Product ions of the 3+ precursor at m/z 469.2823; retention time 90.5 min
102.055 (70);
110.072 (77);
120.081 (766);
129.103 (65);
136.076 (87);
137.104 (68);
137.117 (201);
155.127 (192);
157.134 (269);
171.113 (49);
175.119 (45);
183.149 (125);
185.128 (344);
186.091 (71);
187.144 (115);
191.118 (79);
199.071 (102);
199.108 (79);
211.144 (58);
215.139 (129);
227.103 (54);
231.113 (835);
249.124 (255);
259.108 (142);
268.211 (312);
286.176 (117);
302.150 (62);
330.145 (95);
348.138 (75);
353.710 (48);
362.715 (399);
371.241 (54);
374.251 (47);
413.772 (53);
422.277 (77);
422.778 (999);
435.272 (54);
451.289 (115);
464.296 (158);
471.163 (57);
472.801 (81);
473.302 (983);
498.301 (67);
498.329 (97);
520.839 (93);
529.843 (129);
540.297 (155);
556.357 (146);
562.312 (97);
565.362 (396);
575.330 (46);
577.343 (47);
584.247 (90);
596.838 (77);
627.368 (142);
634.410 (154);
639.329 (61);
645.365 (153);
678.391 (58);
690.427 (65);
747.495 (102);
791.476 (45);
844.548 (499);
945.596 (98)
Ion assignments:
- 155.127: y1 +K[Label:13C(6)15N(2)]
- 268.211: y2 +L
- 498.301: y4 +TE
- 634.410: y5 +K[Label:13C(6)15N(2)]
- 747.495: y6 +I
- 374.251: y6++
- 844.548: y7 +P
- 422.778: y7++
- 945.596: y8 +T
- 473.302: y8++
- 529.843: y9++ +L
- 565.362: y10++ +A
- 137.117: y1-H2O
- 413.772: y7-H2O++
- 464.296: y8-H2O++
- 520.839: y9-H2O++
- 556.357: y10-H2O++
- 259.108: b2-H2O
- 330.145: b3-H2O
- 102.055: a1
- 249.124: a2
- 157.134: int AL-CO
- 171.113: int TP-CO
- 183.149: int PI-CO
- 185.128: int AL
- 187.144: int LT-CO
- 199.108: int TP
- 211.144: int PI
- 215.139: int LT
- 286.176: int ALT
- 577.343: int PIK[Label:13C(6)15N(2)]TE
- 690.427: int PIK[Label:13C(6)15N(2)]TEL
- 120.081: Imm-F
Peptide: EFALTPIK[Label:13C(6)15N(2)]TELK[Label:13C(6)15N(2)] [very strong]
Modifications: a heavy SILAC label on K8 and a heavy SILAC label on K12 | Calculated mass: 1404.8199 Da | Precursor mass error: +3.7 ppm | Backbone bonds with an ion: 9 of 11 | Organism: Drosophila melanogaster | Residues whose order the peaks leave open: E1-F2, T9-E10

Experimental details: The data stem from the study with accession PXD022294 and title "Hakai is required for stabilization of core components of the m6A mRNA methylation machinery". Organism: Drosophila melanogaster. Sample conditions: strain: S2R+; material: cells; silac mix: Hakai knockdown (heavy) vs lacZ control knockdown (light), forward. For digestion, trypsin was used. Fragmentation by HCD; spectra measured on Q Exactive Plus.